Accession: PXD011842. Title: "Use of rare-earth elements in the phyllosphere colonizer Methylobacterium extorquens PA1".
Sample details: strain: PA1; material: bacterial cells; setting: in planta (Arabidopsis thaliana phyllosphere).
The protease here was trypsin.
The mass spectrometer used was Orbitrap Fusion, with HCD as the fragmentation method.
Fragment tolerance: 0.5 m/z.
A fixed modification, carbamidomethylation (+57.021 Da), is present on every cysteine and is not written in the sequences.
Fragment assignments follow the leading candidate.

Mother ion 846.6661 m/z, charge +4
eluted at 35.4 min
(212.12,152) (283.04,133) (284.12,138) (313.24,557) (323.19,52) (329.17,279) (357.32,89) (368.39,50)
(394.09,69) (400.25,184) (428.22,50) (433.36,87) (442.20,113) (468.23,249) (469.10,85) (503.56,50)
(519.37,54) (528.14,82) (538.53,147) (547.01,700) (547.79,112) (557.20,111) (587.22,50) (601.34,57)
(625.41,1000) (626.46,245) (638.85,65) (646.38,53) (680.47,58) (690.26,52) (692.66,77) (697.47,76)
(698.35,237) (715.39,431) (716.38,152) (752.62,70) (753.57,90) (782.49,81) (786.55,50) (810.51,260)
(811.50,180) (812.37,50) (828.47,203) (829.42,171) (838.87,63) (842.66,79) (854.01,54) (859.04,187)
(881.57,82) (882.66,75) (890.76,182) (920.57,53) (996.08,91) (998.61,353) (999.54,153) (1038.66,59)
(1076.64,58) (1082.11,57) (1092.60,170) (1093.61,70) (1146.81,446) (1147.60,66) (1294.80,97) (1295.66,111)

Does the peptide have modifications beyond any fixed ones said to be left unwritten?
No, none.

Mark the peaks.
  313.24 y7(2+)
  329.17 y3
  400.25 y4
  442.20 b8(2+)
  547.01 y12(2+)
  587.22 b5
  625.41 y7
  626.46 y7 isotope
  698.35 b6-17 or b20(3+)
  715.39 b6
  716.38 b6 isotope
  753.57 y8
  810.51 y9
  859.04 b25(3+)
  881.57 y10
  890.76 b17(2+) or y28(3+)
  996.08 b19(2+)
  998.61 b9
  999.54 b9 isotope
  1082.11 b21(2+)
  1092.60 y12
  1093.61 y12 isotope
  1146.81 b22(2+)

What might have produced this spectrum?
1) SRQQSQPADPGAVDKVDPNTAEPNAGQPGAAPGR, 0.99

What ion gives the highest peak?
What appears at m/z 625.41 is y7, namely the last 7 residues (PGAAPGR), charge 1+.

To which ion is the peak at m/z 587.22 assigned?
m/z 587.22 is b5: the first 5 residues (SRQQS), charge 1+.